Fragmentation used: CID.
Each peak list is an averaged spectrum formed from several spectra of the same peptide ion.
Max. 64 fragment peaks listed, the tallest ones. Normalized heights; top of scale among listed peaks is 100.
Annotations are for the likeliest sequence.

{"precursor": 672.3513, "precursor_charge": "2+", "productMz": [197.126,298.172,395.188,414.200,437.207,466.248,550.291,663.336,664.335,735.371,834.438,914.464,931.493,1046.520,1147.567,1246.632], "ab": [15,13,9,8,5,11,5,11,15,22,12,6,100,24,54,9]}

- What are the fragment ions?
  y3 +FDR 437.207 | y4 +L 550.291 | y5 +N 664.335 | y6 +A 735.371 | y7 +V 834.438 | y8 +P 931.493 | y8^2+ 466.248 | y9 +D 1046.520 | y10 +T 1147.567 | y11 +V 1246.632 | b2 +PV 197.126 | b3 +T 298.172 | y8-NH3 914.464 | b4-H2O 395.188 | precursor-H2O^2+ 663.336

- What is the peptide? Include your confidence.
  PVTDPVANLFDR [0.99]

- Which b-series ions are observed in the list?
  b2 and b3.